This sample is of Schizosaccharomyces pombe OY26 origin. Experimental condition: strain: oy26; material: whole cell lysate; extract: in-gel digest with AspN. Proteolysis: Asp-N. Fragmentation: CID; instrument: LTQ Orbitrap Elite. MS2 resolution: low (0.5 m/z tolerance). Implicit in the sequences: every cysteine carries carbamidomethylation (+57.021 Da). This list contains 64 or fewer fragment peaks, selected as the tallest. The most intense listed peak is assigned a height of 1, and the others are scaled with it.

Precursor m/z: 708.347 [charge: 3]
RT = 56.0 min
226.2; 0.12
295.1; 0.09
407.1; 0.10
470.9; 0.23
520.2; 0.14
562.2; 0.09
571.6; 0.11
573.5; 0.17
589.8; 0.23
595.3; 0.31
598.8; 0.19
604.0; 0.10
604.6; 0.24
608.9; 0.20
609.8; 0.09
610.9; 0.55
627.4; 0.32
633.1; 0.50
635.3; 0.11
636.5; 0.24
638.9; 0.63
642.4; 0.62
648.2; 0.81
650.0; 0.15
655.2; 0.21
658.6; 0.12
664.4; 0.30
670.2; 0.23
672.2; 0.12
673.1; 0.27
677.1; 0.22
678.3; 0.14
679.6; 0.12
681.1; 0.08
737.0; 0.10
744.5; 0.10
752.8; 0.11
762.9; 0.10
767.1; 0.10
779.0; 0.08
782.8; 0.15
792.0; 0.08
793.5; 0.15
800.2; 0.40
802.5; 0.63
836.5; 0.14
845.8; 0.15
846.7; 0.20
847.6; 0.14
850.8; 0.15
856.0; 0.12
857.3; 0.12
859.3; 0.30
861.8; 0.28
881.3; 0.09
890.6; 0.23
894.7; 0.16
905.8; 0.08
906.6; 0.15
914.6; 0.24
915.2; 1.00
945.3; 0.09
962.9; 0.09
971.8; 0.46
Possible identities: {"DDLSKEQESRKESAPQLY": "very strong"}
Elemental formula: C89H143N25O35; Calculated mass: 2122.0178 Da; Explained intensity: 30%; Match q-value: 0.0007; Protein match: Zinc finger chaperone zpr1 (zpr1, O13724); Protein's organism: Schizosaccharomyces pombe; Neutral mass: 2122.019 Da
Peak annotations:
b16++ 915.2
b17+++ 648.2
b14++ 802.5
b17++ 971.8
y15++ 890.6
y10++ 589.8
b6-H2O or y17+++ 670.2
b15++ 850.8
y13++ 782.8
y4 520.2
b13++ 767.1
b8 945.3
y2 295.1